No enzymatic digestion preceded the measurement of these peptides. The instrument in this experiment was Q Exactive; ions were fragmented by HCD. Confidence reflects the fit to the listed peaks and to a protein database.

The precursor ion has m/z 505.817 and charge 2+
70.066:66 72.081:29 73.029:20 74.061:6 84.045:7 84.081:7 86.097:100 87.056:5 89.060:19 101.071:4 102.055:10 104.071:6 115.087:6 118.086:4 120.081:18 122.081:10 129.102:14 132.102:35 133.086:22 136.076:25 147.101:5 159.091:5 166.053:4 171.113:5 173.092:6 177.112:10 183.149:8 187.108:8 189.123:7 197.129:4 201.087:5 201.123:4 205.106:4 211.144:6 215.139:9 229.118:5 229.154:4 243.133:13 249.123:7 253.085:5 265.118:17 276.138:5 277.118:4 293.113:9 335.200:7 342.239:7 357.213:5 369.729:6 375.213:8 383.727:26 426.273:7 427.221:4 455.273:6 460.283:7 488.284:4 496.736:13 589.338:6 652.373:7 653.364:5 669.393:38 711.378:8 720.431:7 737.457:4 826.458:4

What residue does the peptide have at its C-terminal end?
The residue is leucine or isoleucine (L/I).

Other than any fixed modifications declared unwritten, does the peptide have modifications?
No, none to report.

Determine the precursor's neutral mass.
A neutral mass of 1009.619 Da follows from (m/z − 1.00728) × 2.

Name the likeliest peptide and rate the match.
LEKAINPLL [95%]

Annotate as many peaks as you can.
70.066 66 Imm-P
72.081 29 n/a
73.029 20 n/a
74.061 6 n/a
84.045 7 Imm-E-H2O
84.081 7 Imm-K-NH3
86.097 100 Imm-L/I
87.056 5 Imm-N
89.060 19 n/a
101.071 4 n/a
102.055 10 Imm-E
104.071 6 n/a
115.087 6 n/a
118.086 4 n/a
120.081 18 n/a
122.081 10 n/a
129.102 14 n/a
132.102 35 y1
133.086 22 n/a
136.076 25 n/a
147.101 5 n/a
159.091 5 n/a
166.053 4 n/a
171.113 5 n/a
173.092 6 n/a
177.112 10 n/a
183.149 8 int PL-CO
187.108 8 n/a
189.123 7 n/a
197.129 4 n/a
201.087 5 n/a
201.123 4 n/a
205.106 4 n/a
211.144 6 int PL
215.139 9 a2
229.118 5 n/a
229.154 4 n/a
243.133 13 b2
249.123 7 n/a
253.085 5 n/a
265.118 17 n/a
276.138 5 n/a
277.118 4 n/a
293.113 9 n/a
335.200 7 b6++
342.239 7 y3
357.213 5 n/a
369.729 6 n/a
375.213 8 b7-NH3++
383.727 26 b7++
426.273 7 n/a
427.221 4 n/a
455.273 6 n/a
460.283 7 n/a
488.284 4 n/a
496.736 13 n/a
589.338 6 n/a
652.373 7 n/a
653.364 5 n/a
669.393 38 b6
711.378 8 n/a
720.431 7 n/a
737.457 4 n/a
826.458 4 n/a

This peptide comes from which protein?
Transcription initiation factor TFIID subunit 1-like (TAF1L, Q8IZX4), residues 1510 to 1518; it is shared, with other genes numbering 1.

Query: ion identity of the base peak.
At m/z 86.097 the ion is Imm-L/I, which denotes the immonium ion of leucine or isoleucine.

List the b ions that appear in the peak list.
b2, b6 and b7.